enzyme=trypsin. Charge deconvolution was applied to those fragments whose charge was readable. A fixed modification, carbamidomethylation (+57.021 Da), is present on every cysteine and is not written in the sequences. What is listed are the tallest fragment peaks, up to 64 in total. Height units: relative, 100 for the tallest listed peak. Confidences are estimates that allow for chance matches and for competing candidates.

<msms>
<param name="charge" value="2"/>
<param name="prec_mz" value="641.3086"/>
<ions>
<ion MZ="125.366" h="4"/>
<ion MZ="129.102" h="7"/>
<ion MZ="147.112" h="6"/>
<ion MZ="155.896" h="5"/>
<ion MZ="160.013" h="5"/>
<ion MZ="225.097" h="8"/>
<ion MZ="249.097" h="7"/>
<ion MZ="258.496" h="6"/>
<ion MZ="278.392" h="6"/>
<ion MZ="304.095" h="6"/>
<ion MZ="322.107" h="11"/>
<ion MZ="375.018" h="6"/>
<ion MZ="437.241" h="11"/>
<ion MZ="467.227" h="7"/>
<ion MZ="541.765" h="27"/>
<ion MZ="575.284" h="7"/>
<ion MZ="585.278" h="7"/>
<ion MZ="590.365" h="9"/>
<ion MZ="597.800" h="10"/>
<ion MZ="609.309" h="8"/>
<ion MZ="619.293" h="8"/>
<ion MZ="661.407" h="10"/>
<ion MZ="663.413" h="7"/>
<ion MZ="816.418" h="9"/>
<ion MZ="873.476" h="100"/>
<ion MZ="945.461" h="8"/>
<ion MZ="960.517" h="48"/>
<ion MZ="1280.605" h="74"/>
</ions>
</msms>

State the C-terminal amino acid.
K = lysine.

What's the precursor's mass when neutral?
1280.603 Da, where the mass equals 2 times (m/z − 1.00728).

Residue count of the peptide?
12 amino acid residues.

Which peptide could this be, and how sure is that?
SSM(ox)SPDASSIRK
Chance of being right: 0.99

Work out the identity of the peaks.
129.102: y1-H2O, 147.112: y1, 304.095: b3-H2O, 322.107: b3, 437.241: y8++, 590.365: y5, 597.800: y11++, 609.309: parent-CH4SO++, 661.407: y6, 873.476: y8, 960.517: y9